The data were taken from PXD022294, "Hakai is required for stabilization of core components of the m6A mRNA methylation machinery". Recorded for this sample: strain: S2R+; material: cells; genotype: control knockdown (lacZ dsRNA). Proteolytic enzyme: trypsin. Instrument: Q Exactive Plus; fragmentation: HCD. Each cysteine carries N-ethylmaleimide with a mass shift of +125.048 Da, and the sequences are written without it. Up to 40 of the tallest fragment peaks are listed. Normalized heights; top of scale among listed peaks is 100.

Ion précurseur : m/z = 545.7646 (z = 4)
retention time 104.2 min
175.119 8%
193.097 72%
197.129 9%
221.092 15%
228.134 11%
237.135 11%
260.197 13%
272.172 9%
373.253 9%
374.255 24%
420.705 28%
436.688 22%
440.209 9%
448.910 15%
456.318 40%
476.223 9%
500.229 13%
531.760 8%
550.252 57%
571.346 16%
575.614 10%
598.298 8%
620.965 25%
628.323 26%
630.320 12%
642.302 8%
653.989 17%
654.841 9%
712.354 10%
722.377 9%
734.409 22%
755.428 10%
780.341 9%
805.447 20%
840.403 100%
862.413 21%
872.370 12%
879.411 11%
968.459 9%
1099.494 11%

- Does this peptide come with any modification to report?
  Negative.

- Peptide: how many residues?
  17 residues in total.

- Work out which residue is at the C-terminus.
  That is arginine (R).

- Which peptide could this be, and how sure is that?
  GYVHHYDINIQPDKCPR
Confidence in the match: 99%

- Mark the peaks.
  175.119 -> y(1) | 193.097 -> a(2) | 221.092 -> b(2) | 228.134 -> int IN | 237.135 -> int VH | 272.172 -> y(2) | 420.705 -> y(6)++ | 436.688 -> b(7)++ | 476.223 -> y(7)-NH3++ | 500.229 -> y(3) | 550.252 -> b(9)++ | 598.298 -> y(9)++ | 620.965 -> y(14)+++ | 628.323 -> y(4) | 653.989 -> y(15)+++ | 654.841 -> y(10)++ | 712.354 -> y(11)++ | 840.403 -> y(6) | 862.413 -> y(13)++ | 872.370 -> b(7) | 968.459 -> y(7) | 1099.494 -> b(9)
Probable co-eluting peptide: TAQHGFPHKPSALAYDPVLK (4+, m/z 545.04): 260.197 -> y(2) | 456.318 -> y(4) | 571.346 -> y(5) | 642.302 -> b(6) | 734.409 -> y(6) | 805.447 -> y(7)